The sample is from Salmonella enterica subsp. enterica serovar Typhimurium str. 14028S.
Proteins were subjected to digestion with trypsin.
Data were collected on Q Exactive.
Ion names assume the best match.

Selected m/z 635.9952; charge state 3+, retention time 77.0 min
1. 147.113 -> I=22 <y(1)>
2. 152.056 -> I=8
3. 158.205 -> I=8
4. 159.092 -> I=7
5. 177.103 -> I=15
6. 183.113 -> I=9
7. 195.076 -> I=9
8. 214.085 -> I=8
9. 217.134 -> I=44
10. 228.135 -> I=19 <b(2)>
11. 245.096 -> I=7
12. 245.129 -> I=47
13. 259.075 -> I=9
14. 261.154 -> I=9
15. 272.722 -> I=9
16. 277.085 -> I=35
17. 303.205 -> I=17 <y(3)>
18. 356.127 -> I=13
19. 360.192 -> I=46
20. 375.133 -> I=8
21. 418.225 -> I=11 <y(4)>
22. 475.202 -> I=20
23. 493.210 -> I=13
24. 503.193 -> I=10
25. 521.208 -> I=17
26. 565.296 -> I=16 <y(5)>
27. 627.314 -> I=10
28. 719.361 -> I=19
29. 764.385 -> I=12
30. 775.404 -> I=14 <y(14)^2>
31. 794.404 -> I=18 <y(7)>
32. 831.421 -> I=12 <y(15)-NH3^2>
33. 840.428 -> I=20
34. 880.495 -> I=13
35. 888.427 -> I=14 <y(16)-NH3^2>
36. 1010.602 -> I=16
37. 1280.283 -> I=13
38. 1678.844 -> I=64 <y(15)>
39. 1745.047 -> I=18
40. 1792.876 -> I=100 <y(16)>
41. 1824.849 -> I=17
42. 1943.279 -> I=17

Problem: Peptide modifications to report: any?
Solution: Yes, it has deamidation on N14.

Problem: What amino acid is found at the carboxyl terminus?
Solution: K, lysine.

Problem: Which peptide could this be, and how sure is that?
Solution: LNEIDRVSGQTQFN[+0.9840]GVK [0.99]

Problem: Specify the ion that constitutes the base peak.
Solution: At m/z 1792.876 the ion is y(16), which denotes the last 16 residues (NEIDRVSGQTQFNGVK), charge 1+.

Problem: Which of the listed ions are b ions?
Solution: b2.

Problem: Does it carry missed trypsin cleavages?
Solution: Missed cleavages: 1; C-terminal to R6.

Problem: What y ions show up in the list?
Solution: y1, y3, y4, y5, y7, y14, y15 and y16.